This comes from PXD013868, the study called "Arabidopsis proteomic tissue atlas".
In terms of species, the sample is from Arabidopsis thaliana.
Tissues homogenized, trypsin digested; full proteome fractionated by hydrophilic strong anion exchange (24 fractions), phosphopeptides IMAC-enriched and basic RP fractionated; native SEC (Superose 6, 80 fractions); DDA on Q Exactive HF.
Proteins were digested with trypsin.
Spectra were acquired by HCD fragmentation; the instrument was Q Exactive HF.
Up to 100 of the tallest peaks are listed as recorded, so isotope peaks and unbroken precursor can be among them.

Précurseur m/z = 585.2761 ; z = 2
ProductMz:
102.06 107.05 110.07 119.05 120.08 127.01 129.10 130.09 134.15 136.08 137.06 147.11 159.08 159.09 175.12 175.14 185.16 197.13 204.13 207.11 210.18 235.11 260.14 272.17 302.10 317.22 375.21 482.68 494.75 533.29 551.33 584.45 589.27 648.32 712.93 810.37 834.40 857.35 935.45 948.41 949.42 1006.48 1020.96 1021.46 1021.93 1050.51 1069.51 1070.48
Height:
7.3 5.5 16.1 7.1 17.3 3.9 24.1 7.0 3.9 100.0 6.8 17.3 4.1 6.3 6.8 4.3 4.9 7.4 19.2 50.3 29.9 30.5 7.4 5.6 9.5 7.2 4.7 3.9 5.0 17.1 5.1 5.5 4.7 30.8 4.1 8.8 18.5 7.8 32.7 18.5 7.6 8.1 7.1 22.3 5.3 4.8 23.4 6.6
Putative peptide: YATWDSELGK
Assignment confidence: confident, 99%
Chemical formula: C53H76N12O18; Theoretical neutral mass: 1168.5401 Da; Error: -2.1 ppm; Intensity explained: 62%; Bonds covered: 8 of 9; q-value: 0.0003; Observed mass: 1168.538 Da; Order taken from the database: S6-E7
Ion assignments: 136.08 is Y immonium; 207.11 is a2; 935.45 is y8; 648.32 is y6; 235.11 is b2; 129.10 is y1-H2O; 204.13 is y2; 948.41 is b8-H2O; 834.40 is y7; 147.11 is y1; 533.29 is y5; 1006.48 is y9; 949.42 is b8-H2O+i; 102.06 is E immonium; 317.22 is y3; 130.09 is y1-NH3; 159.09 is W immonium; 494.75 is y9-H2O(2+)